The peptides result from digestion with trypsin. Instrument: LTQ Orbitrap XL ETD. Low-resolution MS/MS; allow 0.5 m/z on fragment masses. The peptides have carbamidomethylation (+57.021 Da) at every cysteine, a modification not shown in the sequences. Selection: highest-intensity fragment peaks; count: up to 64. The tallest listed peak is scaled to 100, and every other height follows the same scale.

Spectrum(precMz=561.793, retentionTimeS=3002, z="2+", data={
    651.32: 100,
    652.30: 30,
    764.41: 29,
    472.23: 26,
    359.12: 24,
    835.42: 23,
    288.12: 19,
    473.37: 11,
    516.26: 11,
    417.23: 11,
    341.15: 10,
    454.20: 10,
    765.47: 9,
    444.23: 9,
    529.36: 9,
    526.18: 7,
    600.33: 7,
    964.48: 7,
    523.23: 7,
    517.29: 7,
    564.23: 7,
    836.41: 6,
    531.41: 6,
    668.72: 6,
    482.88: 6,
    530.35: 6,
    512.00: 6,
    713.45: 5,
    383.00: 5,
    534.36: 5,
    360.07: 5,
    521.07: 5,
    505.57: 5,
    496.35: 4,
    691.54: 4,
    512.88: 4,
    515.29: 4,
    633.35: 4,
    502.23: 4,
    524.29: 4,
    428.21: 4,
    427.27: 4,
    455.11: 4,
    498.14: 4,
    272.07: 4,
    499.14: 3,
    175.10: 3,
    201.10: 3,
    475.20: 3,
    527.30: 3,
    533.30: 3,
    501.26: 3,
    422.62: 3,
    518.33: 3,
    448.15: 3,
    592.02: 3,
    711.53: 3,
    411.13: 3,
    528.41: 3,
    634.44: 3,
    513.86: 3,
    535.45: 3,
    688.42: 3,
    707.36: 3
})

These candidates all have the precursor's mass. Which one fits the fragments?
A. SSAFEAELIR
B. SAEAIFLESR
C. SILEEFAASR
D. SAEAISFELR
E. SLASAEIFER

Option D, SAEAISFELR. b and y ions matched to peaks: 6 for A, 11 for B, 4 for C, 13 for D and 8 for E.

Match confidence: 99%
Labelled peaks: 651.32 y5, 652.30 y5 iso1, 764.41 y6, 472.23 b5, 359.12 b4, 835.42 y7, 288.12 b3 or y2, 473.37 b5 iso1, 417.23 y3, 341.15 b4-H2O, 454.20 b5-H2O, 765.47 y6 iso1, 444.23 a5, 964.48 y8, 564.23 y4, 836.41 y7 iso1, 360.07 b4 iso1, 633.35 y5-H2O, 455.11 b5-H2O iso1, 175.10 y1